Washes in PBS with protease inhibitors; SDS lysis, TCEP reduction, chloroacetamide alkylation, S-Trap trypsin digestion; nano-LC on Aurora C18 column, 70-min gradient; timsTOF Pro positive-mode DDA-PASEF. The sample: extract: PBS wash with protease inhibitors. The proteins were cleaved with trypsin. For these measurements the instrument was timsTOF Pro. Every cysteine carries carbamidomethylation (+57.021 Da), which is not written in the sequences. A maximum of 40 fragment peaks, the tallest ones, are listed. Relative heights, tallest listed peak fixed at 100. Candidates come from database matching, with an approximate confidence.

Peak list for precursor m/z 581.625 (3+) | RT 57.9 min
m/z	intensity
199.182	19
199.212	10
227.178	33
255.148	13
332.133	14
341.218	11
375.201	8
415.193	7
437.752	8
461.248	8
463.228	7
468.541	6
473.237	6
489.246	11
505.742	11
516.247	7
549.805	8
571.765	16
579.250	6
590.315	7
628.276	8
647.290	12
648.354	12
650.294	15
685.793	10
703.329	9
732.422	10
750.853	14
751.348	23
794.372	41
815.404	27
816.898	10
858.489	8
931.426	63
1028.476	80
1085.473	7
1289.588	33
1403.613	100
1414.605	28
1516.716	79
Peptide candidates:
#1 ILINFNPHFDLEDR: 0.90
Formula: C80H119N21O23 | Bond coverage: 8 of 13 | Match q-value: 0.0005 | Precursor neutral mass: 1741.853 Da | Order taken from the database: I3-N4, D10-R14
Fragment annotation:
  199.182 a(2)
  227.178 b(2)
  341.218 int LIN
  375.201 int INF
  489.246 int INFN
  505.742 y(8)-H2O^2
  571.765 y(9)^2
  647.290 y(5)
  794.372 y(6)
  815.404 y(13)^2
  931.426 y(7)
  1028.476 y(8)
  1289.588 y(10)
  1516.716 y(12)